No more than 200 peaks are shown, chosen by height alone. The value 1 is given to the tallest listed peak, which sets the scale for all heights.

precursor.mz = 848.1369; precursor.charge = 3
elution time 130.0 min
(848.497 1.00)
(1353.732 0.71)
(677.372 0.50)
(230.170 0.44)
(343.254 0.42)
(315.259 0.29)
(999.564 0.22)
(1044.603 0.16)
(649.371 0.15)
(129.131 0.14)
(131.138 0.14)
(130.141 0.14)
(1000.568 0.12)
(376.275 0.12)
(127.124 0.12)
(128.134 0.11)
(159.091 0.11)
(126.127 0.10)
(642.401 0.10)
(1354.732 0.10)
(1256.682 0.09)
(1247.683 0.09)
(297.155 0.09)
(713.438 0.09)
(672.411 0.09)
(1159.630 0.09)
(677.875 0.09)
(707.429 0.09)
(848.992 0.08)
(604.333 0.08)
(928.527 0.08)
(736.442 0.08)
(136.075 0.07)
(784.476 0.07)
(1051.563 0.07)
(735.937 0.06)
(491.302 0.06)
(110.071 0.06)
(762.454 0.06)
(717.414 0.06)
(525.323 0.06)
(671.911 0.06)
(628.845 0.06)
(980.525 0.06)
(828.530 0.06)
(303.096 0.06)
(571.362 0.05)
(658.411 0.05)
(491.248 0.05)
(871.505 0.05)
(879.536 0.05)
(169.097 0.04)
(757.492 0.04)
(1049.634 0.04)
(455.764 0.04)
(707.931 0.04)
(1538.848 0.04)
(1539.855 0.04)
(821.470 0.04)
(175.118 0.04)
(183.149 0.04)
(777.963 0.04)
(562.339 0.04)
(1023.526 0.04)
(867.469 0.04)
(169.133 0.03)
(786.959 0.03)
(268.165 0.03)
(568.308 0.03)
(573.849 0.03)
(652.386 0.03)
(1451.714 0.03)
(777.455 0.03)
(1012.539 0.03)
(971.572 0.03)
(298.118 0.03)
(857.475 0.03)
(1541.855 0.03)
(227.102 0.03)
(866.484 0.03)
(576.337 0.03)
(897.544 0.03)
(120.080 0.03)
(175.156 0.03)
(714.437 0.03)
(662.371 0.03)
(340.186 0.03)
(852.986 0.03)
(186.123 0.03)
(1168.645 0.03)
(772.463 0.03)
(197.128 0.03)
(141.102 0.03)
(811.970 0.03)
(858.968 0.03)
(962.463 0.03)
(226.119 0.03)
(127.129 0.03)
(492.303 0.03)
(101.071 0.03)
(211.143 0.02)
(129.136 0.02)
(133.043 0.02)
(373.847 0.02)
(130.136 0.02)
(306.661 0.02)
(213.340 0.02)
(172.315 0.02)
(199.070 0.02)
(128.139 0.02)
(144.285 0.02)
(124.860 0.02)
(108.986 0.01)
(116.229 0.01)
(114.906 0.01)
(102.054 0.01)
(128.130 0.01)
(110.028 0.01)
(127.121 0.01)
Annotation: 376.28 y_1 +K[+229.1629], 491.30 y_2 +D, 562.34 y_3 +A, 649.37 y_4 +S, 762.45 y_5 +L, 980.53 y_7 +MS, 1051.56 y_8 +A, 1247.68 y_10 +PV, 343.25 b_1 +[+229.1629]-L, 571.36 b_3 +EV, 642.40 b_4 +A, 713.44 b_5 +A, 784.48 b_6 +A, 871.51 b_7 +S, 928.53 b_8 +G, 999.56 b_9 +A, 315.26 a_1, 971.57 a_9, 226.12 int GAP, 268.17 int PVA, 297.16 int PAQ, 101.07 immonium Q, 102.05 immonium E, 230.17 tag ion, 126.13 reporter, 127.12 reporter, 127.12 reporter, 127.13 reporter, 128.13 reporter, 128.13 reporter, 128.14 reporter, 129.13 reporter, 129.14 reporter, 130.14 reporter, 130.14 reporter, 131.14 reporter, 492.30 y_2 13C, 714.44 b_5 13C, 1000.57 b_9 13C
Rank 1: [+229.1629]-LEVAAASGAPAQPVAMSLSADK[+229.1629], 99%
Elemental formula: C105[13C]8H190N26[15N]2O35S
Calculated mass: 2541.3878 Da
Bonds covered: 16 of 21
Observed mass: 2541.389 Da
Further peaks fit a co-eluting peptide: [+229.1629]-IPPDSEATLVLVGR (2+), giving 175.12 y_1, 652.39 b_4, 757.49 y_7, 828.53 y_8, 1044.60 y_10, 1159.63 y_11, 1256.68 y_12, 1353.73 y_13

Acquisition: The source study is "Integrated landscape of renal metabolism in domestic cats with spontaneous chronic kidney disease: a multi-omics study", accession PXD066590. Organism: Felis catus. Conditions of this sample: material: kidney cortex. Enzyme: trypsin. Instrument of acquisition: Orbitrap Fusion Lumos.